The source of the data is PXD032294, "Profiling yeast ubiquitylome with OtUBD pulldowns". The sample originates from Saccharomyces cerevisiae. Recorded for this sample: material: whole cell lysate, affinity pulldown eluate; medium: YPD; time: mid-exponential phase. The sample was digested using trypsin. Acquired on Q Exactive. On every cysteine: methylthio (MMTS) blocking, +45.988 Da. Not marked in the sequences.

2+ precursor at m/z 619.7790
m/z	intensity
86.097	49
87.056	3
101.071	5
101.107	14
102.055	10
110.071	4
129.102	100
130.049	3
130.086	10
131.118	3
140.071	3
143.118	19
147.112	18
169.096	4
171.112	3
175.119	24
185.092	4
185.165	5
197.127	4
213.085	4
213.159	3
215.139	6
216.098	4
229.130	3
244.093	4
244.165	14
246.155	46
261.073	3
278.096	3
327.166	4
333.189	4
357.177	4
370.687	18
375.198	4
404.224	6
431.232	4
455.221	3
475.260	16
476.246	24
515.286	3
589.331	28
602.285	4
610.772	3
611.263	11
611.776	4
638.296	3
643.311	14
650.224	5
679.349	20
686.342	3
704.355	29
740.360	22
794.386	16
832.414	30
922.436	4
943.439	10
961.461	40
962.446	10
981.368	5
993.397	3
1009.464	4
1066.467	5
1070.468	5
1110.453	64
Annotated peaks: 175.119 y1, 246.155 y2, 375.198 y3, 476.246 y4, 589.331 y5, 704.355 y6, 832.414 y7, 961.461 y8, 1110.453 y9, 278.096 b2, 650.224 b5, 993.397 b8, 229.130 y2-NH3, 686.342 y6-H2O, 943.439 y8-H2O, 261.073 b2-NH3, 101.107 a1, 610.772 parent-H2O^2, 611.263 parent-NH3^2, 197.127 internal IT-H2O, 215.139 internal IT, 216.098 internal QD-CO, 244.093 internal QD, 357.177 internal QDI, 86.097 imm. L/I, 101.071 imm. Q, 102.055 imm. E
Proposed peptide: KCEQDITEAR [high]
Molecular formula: C48H83N15O19S2
Calculated mass: 1237.5431 Da
Matched intensity: 54%
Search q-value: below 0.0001
Protein: Eisosome protein 1 (EIS1, Q05050)
Precursor neutral mass: 1237.543 Da
Residues whose order the peaks leave open: none